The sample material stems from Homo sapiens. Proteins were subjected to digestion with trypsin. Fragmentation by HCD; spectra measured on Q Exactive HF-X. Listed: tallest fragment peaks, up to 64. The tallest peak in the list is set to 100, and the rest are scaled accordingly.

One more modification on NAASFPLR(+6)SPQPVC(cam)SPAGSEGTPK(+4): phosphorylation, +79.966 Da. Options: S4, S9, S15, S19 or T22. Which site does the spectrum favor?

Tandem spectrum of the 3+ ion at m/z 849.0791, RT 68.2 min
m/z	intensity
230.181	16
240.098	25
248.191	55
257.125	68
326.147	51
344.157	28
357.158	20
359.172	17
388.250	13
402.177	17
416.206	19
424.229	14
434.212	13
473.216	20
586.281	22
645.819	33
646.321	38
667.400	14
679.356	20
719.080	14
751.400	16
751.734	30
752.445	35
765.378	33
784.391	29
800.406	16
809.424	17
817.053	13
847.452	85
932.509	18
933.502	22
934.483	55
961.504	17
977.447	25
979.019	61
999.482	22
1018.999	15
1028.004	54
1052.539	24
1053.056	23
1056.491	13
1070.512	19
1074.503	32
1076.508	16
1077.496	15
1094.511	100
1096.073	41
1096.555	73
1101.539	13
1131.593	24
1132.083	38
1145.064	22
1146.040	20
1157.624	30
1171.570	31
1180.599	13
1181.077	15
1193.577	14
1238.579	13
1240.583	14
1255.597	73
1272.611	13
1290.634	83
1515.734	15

The modification is placed on S9, which gives NAASFPLR(+6)S(ph)PQPVC(cam)SPAGSEGTPK(+4). A modification at S9 accounts for b4 at 344.157, y19(2+) at 1028.004 and y20(2+) at 1101.539, whereas one at S4 does not. Take y11 at 1094.511, b11 at 1255.597 and y13 at 1290.634: this evidence fits S9 and not S15. The signal assigned to y9 at 847.452, y11 at 1094.511 and y13 at 1290.634 is compatible with S9 and not with S19.

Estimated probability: 0.99
Matched peaks: 230.181 = y2-H2O | 240.098 = b3-NH3 | 248.191 = y2 | 257.125 = b3 | 326.147 = b4-H2O | 344.157 = b4 | 357.158 = internal-PVC(cam) | 388.250 = y4-H2O | 424.229 = y9(2+) | 473.216 = b5-H2O | 645.819 = y13(2+) | 646.321 = y13(2+) 13C | 679.356 = y7 | 765.378 = internal-PLR(+6)S(ph)PQ | 847.452 = y9 | 932.509 = b9-H3PO4 | 934.483 = y10 | 979.019 = y19-H3PO4(2+) | 1018.999 = y19-H2O(2+) | 1028.004 = y19(2+) | 1076.508 = y11-H2O | 1094.511 = y11 | 1096.073 = y21-H3PO4(2+) | 1101.539 = y20(2+) | 1131.593 = y22-H3PO4(2+) | 1145.064 = y21(2+) | 1157.624 = b11-H3PO4 | 1171.570 = y22-H2O(2+) | 1193.577 = y12 | 1238.579 = b11-NH3 | 1255.597 = b11 | 1272.611 = y13-H2O | 1290.634 = y13 | 1515.734 = y15